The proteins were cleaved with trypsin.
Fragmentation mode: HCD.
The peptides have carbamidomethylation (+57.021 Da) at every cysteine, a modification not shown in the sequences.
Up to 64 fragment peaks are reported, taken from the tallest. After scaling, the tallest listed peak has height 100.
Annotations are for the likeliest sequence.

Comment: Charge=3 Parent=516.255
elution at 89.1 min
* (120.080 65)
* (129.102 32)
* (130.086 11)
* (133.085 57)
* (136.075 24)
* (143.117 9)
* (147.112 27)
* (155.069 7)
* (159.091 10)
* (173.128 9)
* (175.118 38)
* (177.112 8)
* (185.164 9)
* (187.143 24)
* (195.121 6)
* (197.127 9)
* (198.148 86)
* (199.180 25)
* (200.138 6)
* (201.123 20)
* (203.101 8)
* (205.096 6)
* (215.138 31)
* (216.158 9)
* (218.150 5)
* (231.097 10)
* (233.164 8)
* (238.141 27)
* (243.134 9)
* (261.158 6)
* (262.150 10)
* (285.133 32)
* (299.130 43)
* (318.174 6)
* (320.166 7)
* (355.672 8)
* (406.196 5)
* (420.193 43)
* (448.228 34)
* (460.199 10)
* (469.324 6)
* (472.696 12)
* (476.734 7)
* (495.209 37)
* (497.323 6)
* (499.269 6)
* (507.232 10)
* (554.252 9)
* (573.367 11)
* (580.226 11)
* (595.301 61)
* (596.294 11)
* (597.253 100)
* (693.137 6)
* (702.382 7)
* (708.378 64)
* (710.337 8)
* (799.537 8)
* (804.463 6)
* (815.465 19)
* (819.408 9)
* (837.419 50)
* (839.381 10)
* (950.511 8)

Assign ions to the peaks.
120.08 → immonium F
159.09 → immonium W
175.12 → y1
215.14 → int(LE-28)
233.16 → int(LF-28)
243.13 → int(LE)
261.16 → int(LF)
262.15 → y2
299.13 → b4^2
355.67 → b5^2
420.19 → b6^2
448.23 → y3
460.20 → b3
476.73 → b7^2
580.23 → b4-17
595.30 → y4
597.25 → b4
708.38 → y5
710.34 → b5
819.41 → y6-18
837.42 → y6
839.38 → b6
950.51 → y7

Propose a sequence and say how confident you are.
1) [Carbamyl]-MREHLELFWSR [99%]